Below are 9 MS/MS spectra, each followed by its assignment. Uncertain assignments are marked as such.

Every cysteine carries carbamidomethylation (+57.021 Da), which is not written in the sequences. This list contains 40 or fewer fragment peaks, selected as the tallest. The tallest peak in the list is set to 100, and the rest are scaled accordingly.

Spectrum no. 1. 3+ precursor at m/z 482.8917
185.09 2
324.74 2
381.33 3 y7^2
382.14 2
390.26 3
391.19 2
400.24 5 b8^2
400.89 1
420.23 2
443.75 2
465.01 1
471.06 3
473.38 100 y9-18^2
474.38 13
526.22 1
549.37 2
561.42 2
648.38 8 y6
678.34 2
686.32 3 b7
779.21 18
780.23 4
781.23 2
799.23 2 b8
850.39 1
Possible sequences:
1. DHSSGSDISEATIK | 0.60
Measured neutral mass: 1445.653 Da

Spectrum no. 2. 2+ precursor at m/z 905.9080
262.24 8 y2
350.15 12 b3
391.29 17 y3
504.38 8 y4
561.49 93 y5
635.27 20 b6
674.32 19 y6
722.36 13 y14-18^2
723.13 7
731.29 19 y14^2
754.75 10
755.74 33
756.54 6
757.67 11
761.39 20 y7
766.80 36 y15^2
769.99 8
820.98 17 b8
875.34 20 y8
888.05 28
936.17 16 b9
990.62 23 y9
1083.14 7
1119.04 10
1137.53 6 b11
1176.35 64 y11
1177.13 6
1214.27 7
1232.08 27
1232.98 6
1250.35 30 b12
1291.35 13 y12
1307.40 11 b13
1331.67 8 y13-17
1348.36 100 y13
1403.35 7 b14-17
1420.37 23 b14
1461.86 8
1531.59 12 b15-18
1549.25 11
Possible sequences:
1. YDALGDGEDNSIGLESR | 0.99
PTMs: none
Formula: C74H115N21O32
Monoisotopic mass: 1809.8017 Da
Explained intensity: 77%
Measured neutral mass: 1809.801 Da

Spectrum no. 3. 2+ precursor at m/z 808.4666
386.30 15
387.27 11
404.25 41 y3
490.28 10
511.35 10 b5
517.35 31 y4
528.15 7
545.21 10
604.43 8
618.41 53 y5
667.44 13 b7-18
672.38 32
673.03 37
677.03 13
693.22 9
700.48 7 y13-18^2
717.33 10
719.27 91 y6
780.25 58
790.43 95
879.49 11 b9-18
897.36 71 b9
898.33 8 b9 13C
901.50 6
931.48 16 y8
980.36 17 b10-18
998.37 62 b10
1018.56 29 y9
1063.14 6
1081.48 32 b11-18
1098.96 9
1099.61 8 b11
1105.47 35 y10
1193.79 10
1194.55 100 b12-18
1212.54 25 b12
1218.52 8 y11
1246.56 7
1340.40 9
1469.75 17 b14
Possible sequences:
1. VVQALSSLVTTLQEK | 0.99
PTMs: none
Formula: C71H126N18O24
Monoisotopic mass: 1614.9192 Da
Explained intensity: 65%
Measured neutral mass: 1614.919 Da

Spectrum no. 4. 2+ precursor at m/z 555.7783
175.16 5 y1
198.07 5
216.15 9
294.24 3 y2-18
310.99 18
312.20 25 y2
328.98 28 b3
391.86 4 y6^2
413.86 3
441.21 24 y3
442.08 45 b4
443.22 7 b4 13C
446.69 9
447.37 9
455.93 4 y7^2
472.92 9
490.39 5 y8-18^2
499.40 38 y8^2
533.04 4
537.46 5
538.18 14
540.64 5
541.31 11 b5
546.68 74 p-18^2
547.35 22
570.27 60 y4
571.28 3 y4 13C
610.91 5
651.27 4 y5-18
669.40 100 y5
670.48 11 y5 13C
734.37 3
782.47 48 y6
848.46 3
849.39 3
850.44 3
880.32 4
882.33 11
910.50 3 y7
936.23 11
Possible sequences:
1. [Acetyl]-ASQLVEEHR | 0.99
PTMs: acetylation on the N-terminus
Formula: C46H75N15O17
Monoisotopic mass: 1109.5465 Da
Explained intensity: 76%
Measured neutral mass: 1109.542 Da

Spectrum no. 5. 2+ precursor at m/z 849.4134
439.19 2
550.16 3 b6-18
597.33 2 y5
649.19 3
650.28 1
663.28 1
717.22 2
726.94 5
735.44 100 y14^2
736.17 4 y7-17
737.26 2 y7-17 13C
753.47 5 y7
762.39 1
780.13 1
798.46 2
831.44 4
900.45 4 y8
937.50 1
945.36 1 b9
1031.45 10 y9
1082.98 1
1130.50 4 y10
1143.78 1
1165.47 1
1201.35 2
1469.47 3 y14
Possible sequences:
1. EVPGNAVMFGVYEGTK | 0.90
PTMs: none
Formula: C76H116N18O24S
Monoisotopic mass: 1696.8131 Da
Explained intensity: 82%
Protein: Os10g0573800 protein (Os10g0573800, A3C7K0)
Measured neutral mass: 1696.812 Da

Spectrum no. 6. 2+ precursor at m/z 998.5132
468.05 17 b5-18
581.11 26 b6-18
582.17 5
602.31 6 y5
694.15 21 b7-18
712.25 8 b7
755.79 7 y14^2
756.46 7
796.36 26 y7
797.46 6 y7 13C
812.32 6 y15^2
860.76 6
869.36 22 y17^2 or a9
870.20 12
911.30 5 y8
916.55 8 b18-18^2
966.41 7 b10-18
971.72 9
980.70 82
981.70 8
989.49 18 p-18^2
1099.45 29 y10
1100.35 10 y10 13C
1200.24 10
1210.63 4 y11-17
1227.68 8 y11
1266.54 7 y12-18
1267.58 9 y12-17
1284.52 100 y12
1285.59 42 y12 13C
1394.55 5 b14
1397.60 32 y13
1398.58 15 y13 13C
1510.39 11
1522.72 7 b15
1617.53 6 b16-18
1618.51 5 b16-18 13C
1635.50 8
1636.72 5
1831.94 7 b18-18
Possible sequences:
1. EEGGLLIGQSTDGHQLTIK | 0.99
PTMs: none
Formula: C85H142N24O31
Monoisotopic mass: 1995.0273 Da
Explained intensity: 74%
Protein: Replication protein A 14 kDa subunit (RPA3, Q9SDK9)
Measured neutral mass: 1995.012 Da

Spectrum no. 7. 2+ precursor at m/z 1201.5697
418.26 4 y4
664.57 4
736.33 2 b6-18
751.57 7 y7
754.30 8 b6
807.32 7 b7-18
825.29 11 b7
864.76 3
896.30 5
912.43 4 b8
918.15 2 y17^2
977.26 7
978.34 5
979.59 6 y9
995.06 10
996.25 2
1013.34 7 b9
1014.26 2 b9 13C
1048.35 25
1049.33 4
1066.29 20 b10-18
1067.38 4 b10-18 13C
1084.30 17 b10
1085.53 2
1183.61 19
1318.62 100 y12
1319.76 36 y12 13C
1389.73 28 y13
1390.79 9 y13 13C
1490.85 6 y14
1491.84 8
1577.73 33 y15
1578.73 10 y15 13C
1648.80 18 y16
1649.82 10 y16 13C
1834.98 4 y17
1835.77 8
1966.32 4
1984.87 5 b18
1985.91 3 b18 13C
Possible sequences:
1. YSDAMWASTAPIEDISFVAATR | 0.99
PTMs: none
Formula: C107H160N26O35S
Monoisotopic mass: 2401.1260 Da
Explained intensity: 77%
Protein: Heme binding protein 2 (Os01g0210500, A0A8J8XXQ4)
Measured neutral mass: 2401.125 Da

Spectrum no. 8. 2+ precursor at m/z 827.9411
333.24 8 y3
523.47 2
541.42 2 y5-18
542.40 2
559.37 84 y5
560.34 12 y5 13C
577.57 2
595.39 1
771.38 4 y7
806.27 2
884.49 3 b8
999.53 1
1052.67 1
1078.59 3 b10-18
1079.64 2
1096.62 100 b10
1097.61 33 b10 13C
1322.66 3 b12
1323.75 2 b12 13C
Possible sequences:
1. GTTLELLRPDPETGR | 0.90
PTMs: none
Formula: C70H119N21O25
Monoisotopic mass: 1653.8686 Da
Explained intensity: 95%
Measured neutral mass: 1653.868 Da

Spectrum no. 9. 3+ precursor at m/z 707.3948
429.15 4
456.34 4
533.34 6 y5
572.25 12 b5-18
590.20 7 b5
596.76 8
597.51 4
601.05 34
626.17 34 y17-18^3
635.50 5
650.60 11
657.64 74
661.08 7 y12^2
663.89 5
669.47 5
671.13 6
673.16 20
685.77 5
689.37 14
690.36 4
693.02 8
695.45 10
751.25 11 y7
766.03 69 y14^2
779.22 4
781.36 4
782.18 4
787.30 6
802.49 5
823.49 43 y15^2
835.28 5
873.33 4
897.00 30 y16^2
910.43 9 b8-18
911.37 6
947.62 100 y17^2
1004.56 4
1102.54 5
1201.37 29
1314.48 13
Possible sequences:
1. LLTFDPIKPALCSMVSSLK | 0.99
PTMs: only the fixed ones
Formula: C96H162N22O27S2
Monoisotopic mass: 2119.1421 Da
Explained intensity: 51%
Measured neutral mass: 2119.163 Da

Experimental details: Sample species: Oryza sativa. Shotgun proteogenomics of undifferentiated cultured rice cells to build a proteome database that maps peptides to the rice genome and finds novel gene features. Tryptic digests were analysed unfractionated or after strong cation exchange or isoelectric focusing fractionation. The enzyme used for digestion was trypsin. These spectra were measured on LTQ Orbitrap. Fragment masses are of low resolution, good to about 0.5 m/z.